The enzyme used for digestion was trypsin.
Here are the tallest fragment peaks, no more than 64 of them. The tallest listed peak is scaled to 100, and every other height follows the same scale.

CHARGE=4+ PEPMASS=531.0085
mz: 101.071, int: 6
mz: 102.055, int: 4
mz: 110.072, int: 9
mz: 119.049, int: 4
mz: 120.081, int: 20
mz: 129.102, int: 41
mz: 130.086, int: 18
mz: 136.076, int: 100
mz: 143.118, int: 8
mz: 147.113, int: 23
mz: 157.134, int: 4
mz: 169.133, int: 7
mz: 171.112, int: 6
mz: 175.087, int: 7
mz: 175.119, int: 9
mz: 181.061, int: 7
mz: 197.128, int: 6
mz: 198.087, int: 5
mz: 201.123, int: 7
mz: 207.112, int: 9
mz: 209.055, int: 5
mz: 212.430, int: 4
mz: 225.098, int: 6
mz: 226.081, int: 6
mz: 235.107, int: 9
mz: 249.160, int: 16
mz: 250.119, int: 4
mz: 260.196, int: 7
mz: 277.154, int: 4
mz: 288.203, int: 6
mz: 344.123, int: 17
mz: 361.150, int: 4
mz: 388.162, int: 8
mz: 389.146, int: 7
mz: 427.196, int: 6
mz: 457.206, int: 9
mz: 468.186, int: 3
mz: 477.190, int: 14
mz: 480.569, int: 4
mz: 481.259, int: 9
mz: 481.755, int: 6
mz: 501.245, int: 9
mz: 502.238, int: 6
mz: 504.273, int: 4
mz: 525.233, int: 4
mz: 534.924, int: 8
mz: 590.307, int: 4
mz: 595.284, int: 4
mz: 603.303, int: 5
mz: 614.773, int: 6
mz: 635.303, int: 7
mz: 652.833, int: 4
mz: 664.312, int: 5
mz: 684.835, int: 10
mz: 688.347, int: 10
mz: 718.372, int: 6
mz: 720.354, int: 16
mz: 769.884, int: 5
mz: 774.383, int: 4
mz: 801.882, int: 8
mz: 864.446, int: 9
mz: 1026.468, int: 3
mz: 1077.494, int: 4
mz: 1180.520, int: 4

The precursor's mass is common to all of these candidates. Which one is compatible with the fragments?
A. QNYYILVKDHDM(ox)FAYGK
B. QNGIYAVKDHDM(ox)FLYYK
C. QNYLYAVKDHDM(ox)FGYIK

(C)
Count of matched b and y ions: 3 for A, 1 for B and 10 for C.

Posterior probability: 99%
Marked peaks: 147.113 (y1) | 260.196 (y2) | 774.383 (y6) | 1026.468 (y8) | 635.303 (y10 2+) | 684.835 (y11 2+) | 720.354 (y12 2+) | 480.569 (y12 3+) | 801.882 (y13 2+) | 534.924 (y13 3+) | 129.102 (y1-H2O) | 130.086 (y1-NH3) | 1077.494 (y9-CH4SO) | 603.303 (y10-CH4SO 2+) | 652.833 (y11-CH4SO 2+) | 688.347 (y12-CH4SO 2+) | 769.884 (y13-CH4SO 2+) | 225.098 (b2-H2O) | 226.081 (b2-NH3) | 388.162 (b3-H2O) | 389.146 (b3-NH3) | 501.245 (b4-H2O) | 664.312 (b5-H2O) | 481.755 (b8-H2O 2+) | 101.071 (a1) | 143.118 (internal-AV-CO) | 171.112 (internal-AV) | 207.112 (internal-YA-CO) | 235.107 (internal-YA) | 249.160 (internal-YL-CO) | 277.154 (internal-YL) | 110.072 (H immonium) | 120.081 (F immonium) | 136.076 (Y immonium)